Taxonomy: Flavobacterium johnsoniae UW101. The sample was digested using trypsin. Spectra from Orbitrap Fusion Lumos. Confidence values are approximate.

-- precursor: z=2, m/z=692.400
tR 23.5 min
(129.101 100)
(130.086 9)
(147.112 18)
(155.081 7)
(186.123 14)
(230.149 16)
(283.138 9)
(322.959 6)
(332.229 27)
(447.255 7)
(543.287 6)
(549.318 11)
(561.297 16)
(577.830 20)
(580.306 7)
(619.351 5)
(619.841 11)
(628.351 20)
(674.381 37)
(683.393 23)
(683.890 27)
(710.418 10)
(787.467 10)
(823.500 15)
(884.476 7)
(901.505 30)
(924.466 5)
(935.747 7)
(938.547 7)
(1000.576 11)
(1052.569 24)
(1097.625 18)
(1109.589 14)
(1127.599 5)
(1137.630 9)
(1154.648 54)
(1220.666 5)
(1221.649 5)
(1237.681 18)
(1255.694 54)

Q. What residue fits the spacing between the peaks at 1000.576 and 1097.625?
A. A gap of 97.049 fits proline (P), residue mass 97.053.

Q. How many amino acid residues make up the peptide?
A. The peptide is 13 residues long.

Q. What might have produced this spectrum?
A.
  KTGPVNILNDGKK	secure

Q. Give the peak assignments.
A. y1-H2O (129.101), y1-NH3 (130.086), y1 (147.112), int GP (155.081), int GK (186.123), b2 (230.149), y3 (332.229), y4 (447.255), y5-H2O (543.287), y10++ (549.318), y5 (561.297), y11++ (577.830), b6-NH3 (580.306), b12++ (619.351), y12-NH3++ (619.841), y12++ (628.351), y6 (674.381), precursor-H2O++ (683.393), precursor-NH3++ (683.890), b7 (710.418), y7 (787.467), b8 (823.500), y8-NH3 (884.476), y8 (901.505), y9 (1000.576), b10 (1052.569), y10 (1097.625), b11 (1109.589), y11-NH3 (1137.630), y11 (1154.648), b12-NH3 (1220.666), b12 (1237.681), y12 (1255.694)

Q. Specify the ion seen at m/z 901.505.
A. The peak at m/z 901.505 is assigned to y8, which represents the last 8 residues (NILNDGKK), charge 1+.

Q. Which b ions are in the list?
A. b2, b7, b8, b10, b11 and b12.